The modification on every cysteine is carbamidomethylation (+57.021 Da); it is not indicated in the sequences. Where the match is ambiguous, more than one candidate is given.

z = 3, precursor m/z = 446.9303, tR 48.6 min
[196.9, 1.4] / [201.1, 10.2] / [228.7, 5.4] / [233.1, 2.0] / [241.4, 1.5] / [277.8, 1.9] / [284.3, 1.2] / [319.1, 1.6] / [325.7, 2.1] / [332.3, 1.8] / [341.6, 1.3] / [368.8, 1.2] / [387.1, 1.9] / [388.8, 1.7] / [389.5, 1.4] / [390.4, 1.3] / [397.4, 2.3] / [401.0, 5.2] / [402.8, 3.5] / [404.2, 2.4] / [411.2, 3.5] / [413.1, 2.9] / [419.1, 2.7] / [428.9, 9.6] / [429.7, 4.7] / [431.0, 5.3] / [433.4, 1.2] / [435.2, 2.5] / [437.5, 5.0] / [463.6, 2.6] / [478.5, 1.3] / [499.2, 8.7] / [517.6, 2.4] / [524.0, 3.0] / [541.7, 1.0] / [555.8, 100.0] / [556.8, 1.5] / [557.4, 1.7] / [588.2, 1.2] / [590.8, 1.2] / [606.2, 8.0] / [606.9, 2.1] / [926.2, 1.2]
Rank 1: DILAFYDILKK (0.98)
Elemental formula: C65H103N13O17; Calculated mass: 1337.7595 Da; Mass error: +7.1 ppm; Matched intensity: 57%; Cleavages seen: 3 of 10; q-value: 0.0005; Protein's organism: Trichococcus patagoniensis; Precursor neutral mass: 1337.769 Da; Order not fixed by the main ion series: D1-I2, F5-K11
Ions assigned:
- y7 2+, 463.6
- y8 2+, 499.2
- y9 2+, 555.8
- b4, 413.1
- b9-H2O 2+, 524.0
- a2, 201.1

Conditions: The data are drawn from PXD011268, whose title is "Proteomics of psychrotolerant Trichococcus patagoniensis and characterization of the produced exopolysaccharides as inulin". Origin (species): Trichococcus patagoniensis. Conditions of this sample: strain: DSM 18806T; material: cells; treatment: growth at 0 °C; extract: French press lysate, in-gel tryptic digest; fraction: gel slice c. The enzyme used for digestion was trypsin. Acquisition: CID on LTQ Orbitrap. Fragments were measured at unit resolution, so match them within 0.5 m/z.